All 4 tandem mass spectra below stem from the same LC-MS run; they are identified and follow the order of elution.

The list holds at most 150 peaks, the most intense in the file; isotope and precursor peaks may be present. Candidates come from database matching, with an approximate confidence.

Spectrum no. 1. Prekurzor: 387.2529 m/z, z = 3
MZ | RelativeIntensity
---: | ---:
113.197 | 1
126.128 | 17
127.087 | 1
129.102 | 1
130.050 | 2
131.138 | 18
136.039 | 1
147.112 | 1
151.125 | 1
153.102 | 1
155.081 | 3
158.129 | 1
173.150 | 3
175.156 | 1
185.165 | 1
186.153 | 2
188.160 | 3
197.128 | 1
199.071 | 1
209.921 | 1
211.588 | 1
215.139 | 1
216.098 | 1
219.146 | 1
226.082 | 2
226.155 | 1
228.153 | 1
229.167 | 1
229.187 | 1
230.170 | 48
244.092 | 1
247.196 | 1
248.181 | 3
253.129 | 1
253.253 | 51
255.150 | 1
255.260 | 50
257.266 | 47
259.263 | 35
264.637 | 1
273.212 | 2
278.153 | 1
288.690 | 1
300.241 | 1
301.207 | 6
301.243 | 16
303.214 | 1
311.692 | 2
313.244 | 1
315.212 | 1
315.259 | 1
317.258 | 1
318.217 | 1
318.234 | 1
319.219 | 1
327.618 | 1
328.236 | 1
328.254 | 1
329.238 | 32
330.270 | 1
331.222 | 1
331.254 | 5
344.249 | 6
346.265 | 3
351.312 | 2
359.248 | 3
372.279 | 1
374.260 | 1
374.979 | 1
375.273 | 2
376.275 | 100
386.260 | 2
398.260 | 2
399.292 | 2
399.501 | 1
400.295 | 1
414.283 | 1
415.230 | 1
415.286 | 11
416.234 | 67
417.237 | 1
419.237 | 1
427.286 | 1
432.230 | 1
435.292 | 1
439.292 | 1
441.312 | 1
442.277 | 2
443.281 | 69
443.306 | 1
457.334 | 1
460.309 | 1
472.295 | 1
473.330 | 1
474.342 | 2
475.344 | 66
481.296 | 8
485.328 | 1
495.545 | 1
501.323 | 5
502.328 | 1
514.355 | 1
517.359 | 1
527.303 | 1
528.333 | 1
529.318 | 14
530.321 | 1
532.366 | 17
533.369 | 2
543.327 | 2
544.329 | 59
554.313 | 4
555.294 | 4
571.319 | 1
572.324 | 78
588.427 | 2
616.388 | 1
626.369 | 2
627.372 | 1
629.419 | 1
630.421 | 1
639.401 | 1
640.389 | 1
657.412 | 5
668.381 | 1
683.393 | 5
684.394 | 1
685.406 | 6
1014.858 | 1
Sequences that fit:
1) [TMT6plex]-ADLPGVK[TMT6plex] as its M+2 isotope	99%
Peak labels: 126.128 is reporter ion, 131.138 is reporter ion, 230.170 is cleaved tag, 273.212 is a1, 301.207 is b1, 315.212 is y4++, 359.248 is y1-NH3, 376.275 is y1, 416.234 is b2, 417.237 is b2 isotope, 457.334 is y2-H2O, 475.344 is y2, 501.323 is a3, 502.328 is a3 isotope, 514.355 is y3-H2O, 529.318 is b3, 530.321 is b3 isotope, 532.366 is y3, 533.369 is y3 isotope, 626.369 is b4, 627.372 is b4 isotope, 629.419 is y4, 630.421 is y4 isotope, 683.393 is b5, 684.394 is b5 isotope

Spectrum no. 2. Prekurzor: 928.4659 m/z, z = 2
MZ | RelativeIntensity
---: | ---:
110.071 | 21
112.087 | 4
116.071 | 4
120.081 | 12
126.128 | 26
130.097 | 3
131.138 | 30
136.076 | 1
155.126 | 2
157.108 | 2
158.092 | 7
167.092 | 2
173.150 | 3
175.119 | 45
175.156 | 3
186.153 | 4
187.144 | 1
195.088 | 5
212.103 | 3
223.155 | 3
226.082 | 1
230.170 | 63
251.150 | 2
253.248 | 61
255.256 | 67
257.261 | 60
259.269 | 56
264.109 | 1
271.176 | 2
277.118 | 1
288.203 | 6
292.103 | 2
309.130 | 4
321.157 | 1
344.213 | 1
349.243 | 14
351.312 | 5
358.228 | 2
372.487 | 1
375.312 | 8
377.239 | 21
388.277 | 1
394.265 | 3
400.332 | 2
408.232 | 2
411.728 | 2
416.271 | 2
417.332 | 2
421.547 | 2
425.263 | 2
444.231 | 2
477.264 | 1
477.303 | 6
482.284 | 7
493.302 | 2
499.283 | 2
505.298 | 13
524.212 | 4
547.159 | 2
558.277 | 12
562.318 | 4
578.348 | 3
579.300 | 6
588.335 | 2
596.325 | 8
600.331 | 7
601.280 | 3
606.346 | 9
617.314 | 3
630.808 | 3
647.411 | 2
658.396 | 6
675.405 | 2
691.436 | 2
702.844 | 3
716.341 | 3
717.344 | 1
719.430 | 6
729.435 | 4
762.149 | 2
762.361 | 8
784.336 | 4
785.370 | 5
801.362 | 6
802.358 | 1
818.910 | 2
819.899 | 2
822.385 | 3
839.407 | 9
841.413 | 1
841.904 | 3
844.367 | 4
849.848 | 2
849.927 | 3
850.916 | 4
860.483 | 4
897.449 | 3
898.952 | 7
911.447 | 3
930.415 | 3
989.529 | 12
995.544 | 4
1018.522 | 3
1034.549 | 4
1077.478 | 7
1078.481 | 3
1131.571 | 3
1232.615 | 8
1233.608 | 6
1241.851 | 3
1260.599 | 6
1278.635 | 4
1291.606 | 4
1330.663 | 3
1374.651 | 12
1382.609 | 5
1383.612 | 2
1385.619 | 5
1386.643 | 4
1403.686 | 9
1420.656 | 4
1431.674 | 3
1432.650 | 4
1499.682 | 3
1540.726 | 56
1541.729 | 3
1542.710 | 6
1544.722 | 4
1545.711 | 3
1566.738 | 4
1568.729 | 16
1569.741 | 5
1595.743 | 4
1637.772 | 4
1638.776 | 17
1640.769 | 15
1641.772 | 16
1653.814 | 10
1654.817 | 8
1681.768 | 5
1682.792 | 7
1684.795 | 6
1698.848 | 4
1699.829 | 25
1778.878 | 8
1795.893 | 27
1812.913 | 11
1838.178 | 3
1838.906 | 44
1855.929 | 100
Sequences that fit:
1) [TMT6plex]-FQTLFENENGHIR with a sodium ion in place of a proton (+21.982 Da); the site is not settled	90%
Peak labels: 110.071 is immonium H, 112.087 is immonium R-NH3, 120.081 is immonium F, 126.128 is reporter ion, 131.138 is reporter ion, 157.108 is y1-H2O, 158.092 is y1-NH3, 175.119 is y1, 230.170 is cleaved tag, 271.176 is y2-NH3, 288.203 is y2, 309.130 is int(NGH), 349.243 is a1, 377.239 is b1, 408.232 is y3-NH3, 425.263 is y3, 477.303 is a2, 482.284 is y4, 505.298 is b2, 578.348 is a3, 579.300 is y5-NH3, 588.335 is b3-H2O, 596.325 is y5, 606.346 is b3, 691.436 is a4, 719.430 is b4, 822.385 is y7-NH3, 839.407 is y7, 841.413 is b12++, 1131.571 is b7, 1232.615 is a8, 1233.608 is a8 isotope, 1260.599 is b8, 1374.651 is b9, 1403.686 is a10, 1431.674 is b10, 1568.729 is b11, 1569.741 is b11 isotope, 1855.929 is p

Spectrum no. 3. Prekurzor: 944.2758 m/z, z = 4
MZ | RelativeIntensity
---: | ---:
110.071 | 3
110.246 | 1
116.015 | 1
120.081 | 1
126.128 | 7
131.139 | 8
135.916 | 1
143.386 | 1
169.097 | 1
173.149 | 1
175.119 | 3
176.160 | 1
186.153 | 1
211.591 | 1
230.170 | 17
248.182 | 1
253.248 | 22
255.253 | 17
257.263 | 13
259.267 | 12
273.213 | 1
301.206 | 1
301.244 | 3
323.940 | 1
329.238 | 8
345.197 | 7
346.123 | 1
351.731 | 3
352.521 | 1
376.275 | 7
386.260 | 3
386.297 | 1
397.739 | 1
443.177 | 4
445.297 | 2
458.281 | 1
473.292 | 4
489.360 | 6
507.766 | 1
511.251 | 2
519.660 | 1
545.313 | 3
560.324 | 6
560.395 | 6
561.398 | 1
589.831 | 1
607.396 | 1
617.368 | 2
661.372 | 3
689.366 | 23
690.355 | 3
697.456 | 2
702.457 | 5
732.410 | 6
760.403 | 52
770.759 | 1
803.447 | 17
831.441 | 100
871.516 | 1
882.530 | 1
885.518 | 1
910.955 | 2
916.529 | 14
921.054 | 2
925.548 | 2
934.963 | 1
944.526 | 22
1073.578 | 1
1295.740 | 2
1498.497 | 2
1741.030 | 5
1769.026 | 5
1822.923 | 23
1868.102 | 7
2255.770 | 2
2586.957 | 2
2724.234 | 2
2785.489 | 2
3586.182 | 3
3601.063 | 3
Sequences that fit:
1) [TMT6plex]-K[TMT6plex]DGPK[TMT6plex]PGWQSVPTEDPAVQDAANHAIK[TMT6plex] as its M+1 isotope	90%
Peak labels: 110.071 is immonium H, 126.128 is reporter ion, 131.139 is reporter ion, 230.170 is cleaved tag, 351.731 is b2++, 376.275 is y1, 397.739 is y5-NH3++, 489.360 is y2, 560.395 is y3, 561.398 is y3 isotope, 589.831 is y9-H2O++, 607.396 is b5++, 697.456 is y4, 702.457 is b2, 732.410 is y12++, 770.759 is b15+++, 882.530 is y6, 925.548 is b11-H2O++, 1741.030 is a10, 1769.026 is b10, 1868.102 is b11

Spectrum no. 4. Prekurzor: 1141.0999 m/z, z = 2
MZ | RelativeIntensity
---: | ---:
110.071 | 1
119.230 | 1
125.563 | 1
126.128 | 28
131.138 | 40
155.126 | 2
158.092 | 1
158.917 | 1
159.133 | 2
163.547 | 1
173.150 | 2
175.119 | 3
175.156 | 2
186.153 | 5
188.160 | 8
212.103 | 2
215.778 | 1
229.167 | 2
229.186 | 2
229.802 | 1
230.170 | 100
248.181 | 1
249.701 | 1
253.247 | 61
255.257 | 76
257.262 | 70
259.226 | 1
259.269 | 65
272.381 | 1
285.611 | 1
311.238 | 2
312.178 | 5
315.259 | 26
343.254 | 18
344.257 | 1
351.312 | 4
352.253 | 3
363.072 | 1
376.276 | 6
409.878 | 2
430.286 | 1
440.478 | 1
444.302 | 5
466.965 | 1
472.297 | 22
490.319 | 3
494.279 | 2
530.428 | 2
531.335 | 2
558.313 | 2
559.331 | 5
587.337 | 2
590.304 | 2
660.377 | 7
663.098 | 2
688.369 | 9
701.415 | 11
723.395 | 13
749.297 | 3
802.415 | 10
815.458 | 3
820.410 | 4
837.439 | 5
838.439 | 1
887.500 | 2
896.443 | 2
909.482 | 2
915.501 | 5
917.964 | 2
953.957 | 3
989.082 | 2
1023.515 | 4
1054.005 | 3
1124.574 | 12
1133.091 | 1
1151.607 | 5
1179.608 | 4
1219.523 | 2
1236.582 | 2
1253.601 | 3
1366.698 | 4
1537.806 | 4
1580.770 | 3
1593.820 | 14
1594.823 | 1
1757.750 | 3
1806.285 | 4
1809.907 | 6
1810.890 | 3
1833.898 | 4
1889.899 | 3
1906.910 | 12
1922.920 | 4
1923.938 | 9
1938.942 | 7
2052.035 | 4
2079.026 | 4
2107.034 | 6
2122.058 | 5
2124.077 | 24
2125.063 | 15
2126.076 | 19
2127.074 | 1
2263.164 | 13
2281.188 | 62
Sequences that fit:
1) [TMT6plex]-IESEGGLIETWNPNNK[TMT6plex], carrying a sodium ion in place of a proton (+21.982 Da) at an undetermined site	90%
Peak labels: 126.128 is reporter ion, 131.138 is reporter ion, 230.170 is cleaved tag, 315.259 is a1, 343.254 is b1, 344.257 is b1 isotope, 376.276 is y1, 444.302 is a2, 472.297 is b2, 490.319 is y2, 531.335 is a3, 559.331 is b3, 587.337 is y3-NH3, 660.377 is a4, 688.369 is b4, 701.415 is y4, 802.415 is b6, 815.458 is y5, 887.500 is a7, 896.443 is y14-H2O++, 915.501 is b7, 1151.607 is a9, 1179.608 is b9, 1236.582 is y8-NH3, 1253.601 is y8, 1366.698 is y9, 1580.770 is b12, 1593.820 is y12, 1594.823 is y12 isotope, 1809.907 is y14, 1938.942 is y15, 2281.188 is p

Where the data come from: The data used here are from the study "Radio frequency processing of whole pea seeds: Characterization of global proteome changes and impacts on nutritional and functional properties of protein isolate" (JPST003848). Species: Lathyrus oleraceus subsp. oleraceus. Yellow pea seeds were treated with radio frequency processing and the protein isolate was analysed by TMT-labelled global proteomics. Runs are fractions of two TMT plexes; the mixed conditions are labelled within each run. Sample conditions: material: seed protein isolate. The digest was prepared with trypsin. Instrument used: Q Exactive.